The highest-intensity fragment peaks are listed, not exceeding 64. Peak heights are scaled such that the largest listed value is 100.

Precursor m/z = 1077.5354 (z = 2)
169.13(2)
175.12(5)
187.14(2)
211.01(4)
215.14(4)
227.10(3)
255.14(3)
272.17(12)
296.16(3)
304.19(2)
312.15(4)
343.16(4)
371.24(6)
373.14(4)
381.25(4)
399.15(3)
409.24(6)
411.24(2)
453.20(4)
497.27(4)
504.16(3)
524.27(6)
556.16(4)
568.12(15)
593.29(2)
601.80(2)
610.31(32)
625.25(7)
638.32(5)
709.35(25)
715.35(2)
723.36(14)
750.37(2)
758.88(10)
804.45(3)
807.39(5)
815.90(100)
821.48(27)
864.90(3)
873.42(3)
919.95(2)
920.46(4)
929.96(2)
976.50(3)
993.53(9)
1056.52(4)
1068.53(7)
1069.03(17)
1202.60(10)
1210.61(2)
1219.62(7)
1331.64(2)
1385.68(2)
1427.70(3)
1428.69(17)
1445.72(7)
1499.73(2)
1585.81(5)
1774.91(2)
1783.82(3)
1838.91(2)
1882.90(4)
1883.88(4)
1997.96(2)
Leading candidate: [-17.0265]-QALLDNAPEPEGDFFRVPR
Confidence: 0.99
Modified residues: cyclisation to pyroglutamate on the N-terminus
Precursor error: +1.0 ppm
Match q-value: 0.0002
From protein: Glutamyl-tRNA(Gln) amidotransferase subunit C (gatC, Q55450)
Protein positions: 79-97
Protein's organism: Synechocystis sp.
Peak assignments:
y1 +R: 175.12
y2 +P: 272.17
y3 +V: 371.24
y6 +FFR: 821.48
y8 +GD: 993.53
y10 +PE: 1219.62
y10^2: 610.31
y12 +PE: 1445.72
y12^2: 723.36
y13^2 +A: 758.88
y14^2 +N: 815.90
y15^2 +D: 873.42
y16^2 +L: 929.96
b3 +[-17.0265]-QAL: 296.16
b4 +L: 409.24
b5 +D: 524.27
b6 +N: 638.32
b7 +A: 709.35
b16: 1783.82
b17 +V: 1882.90
y2-NH3: 255.14
y6-NH3: 804.45
y8-NH3: 976.50
y10-NH3: 1202.60
y10-NH3^2: 601.80
y11-NH3: 1331.64
y12-H2O: 1427.70
y12-NH3: 1428.69
y13-NH3: 1499.73
y13-NH3^2: 750.37
y14-NH3^2: 807.39
y15-NH3^2: 864.90
a4: 381.25
p-H2O^2: 1068.53
p-NH3^2: 1069.03
internal PE: 227.10
internal LDN: 343.16
internal PEGD: 399.15
internal PEPE: 453.20
internal PEPEGD: 625.25

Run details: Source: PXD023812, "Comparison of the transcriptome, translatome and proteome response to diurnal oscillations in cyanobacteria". The sample was taken from Synechocystis sp. PCC 6803 substr. GT-I. Sample details: strain: PCC 6803 substrain GT-I; material: cells; medium: BG-11; setting: turbidostat photobioreactor, artificial day-night light regime, 7% CO2. The peptides come from proteins digested with trypsin. MS/MS on Q Exactive HF, fragmentation by HCD.